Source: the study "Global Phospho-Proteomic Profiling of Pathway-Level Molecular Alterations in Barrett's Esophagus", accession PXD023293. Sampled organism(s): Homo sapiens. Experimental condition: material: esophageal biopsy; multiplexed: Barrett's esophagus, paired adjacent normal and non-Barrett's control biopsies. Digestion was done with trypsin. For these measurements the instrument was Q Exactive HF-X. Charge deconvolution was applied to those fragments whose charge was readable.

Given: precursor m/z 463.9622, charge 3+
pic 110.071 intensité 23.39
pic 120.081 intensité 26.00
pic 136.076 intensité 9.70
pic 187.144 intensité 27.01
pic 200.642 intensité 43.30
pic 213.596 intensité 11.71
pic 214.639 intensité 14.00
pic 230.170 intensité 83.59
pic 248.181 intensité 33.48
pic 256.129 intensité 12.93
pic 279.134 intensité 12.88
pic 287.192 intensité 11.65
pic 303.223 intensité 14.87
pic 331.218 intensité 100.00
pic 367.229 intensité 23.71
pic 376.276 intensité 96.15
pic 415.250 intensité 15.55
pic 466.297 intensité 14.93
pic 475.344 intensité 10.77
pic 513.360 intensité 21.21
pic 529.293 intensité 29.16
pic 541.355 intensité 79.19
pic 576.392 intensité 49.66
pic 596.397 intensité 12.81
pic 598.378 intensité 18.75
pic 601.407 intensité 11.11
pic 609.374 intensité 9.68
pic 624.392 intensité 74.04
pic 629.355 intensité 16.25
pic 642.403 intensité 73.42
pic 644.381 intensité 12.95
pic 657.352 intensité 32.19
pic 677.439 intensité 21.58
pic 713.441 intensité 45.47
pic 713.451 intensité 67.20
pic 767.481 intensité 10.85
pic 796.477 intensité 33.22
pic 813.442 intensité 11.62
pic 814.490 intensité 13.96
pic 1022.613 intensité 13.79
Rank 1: [+229.1629]-TPLTATLSK[+229.1629] - 99%
Calculated monoisotopic mass: 1388.8645 Da; Precursor mass error: +0.2 ppm; Matched intensity: 57%; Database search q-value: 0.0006; Protein match: Immunoglobulin heavy constant alpha 1 (IGHA1, P01876); Protein positions: 213-221; Organism: Homo sapiens; Observed mass: 1388.865 Da
Labelled peaks:
y1 376.276
y3 576.392
y4 677.439
b1 331.218
b3 541.355
b4 642.403
b5 713.441
b6 814.490
b4-H2O 624.392
b6-H2O 796.477
a1 303.223
a3 513.360
cleaved tag 230.170